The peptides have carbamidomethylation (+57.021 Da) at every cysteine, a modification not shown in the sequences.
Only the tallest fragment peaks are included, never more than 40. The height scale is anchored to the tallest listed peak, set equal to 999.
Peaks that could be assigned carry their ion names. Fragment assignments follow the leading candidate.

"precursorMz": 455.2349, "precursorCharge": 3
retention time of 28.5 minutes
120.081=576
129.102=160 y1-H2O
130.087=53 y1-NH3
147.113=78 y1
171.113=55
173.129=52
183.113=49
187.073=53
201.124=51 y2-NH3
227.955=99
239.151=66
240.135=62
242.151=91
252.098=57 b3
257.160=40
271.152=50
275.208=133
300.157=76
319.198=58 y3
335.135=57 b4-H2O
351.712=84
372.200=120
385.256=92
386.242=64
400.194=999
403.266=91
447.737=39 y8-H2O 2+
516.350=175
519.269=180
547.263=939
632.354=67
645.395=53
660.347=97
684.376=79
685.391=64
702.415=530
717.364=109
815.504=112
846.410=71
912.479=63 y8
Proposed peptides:
#1 GN[-17.0265]PTVEVDLHTAK | 40%

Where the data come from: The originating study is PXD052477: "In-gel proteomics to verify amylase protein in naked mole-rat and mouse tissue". The study covers Mus musculus and Heterocephalus glaber. Proteolysis: trypsin. Instrument: Orbitrap Exploris 480 (fragmentation by HCD).